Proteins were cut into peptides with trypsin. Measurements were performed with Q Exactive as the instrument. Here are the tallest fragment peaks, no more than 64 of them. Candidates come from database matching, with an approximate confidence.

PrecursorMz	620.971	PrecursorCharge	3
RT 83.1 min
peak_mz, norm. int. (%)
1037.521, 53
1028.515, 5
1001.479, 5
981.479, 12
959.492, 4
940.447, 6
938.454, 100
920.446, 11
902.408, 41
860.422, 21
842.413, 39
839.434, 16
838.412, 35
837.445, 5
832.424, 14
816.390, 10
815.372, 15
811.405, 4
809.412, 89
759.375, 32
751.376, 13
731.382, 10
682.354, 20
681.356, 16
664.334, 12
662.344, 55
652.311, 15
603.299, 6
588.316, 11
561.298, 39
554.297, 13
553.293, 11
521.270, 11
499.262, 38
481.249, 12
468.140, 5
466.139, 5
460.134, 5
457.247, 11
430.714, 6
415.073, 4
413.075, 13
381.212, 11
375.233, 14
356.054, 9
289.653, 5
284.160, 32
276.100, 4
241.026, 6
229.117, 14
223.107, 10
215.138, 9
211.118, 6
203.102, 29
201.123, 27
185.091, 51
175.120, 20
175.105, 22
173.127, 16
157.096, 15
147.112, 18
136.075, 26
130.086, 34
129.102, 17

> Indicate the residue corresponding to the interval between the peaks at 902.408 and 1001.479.
The interval measures 99.071 and matches valine (V), residue mass 99.068.

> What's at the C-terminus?
Lysine, i.e. K.

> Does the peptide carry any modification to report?
Yes, specifically oxidation on M13.

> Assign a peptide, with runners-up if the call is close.
* ARPSSPYTVSYMM[Oxidation]QVK (confidence 0.95)
* ARPSSPYTVSYM[Oxidation]MQVK (confidence 0.05)
The site of the modification is ambiguous.

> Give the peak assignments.
147.112 (y1) | 521.270 (y4) | 652.311 (y5) | 815.372 (y6) | 902.408 (y7) | 1001.479 (y8) | 499.262 (b5) | 759.375 (b7) | 860.422 (b8) | 430.714 (b8++) | 959.492 (b9) | 129.102 (y1-H2O) | 130.086 (y1-NH3) | 588.316 (y5-CH4SO) | 751.376 (y6-CH4SO) | 838.412 (y7-CH4SO) | 211.118 (b2-NH3) | 481.249 (b5-H2O) | 289.653 (b6-H2O++) | 842.413 (b8-H2O) | 1028.515 (b10-H2O) | 731.382 (a7) | 832.424 (a8) | 136.075 (imm(Y))
Looks chimeric with: TTVEFTGESLR (2+, m/z 620.31): 203.102 (b2) | 375.233 (y3) | 561.298 (y5) | 662.344 (y6) | 809.412 (y7) | 938.454 (y8) | 1037.521 (y9)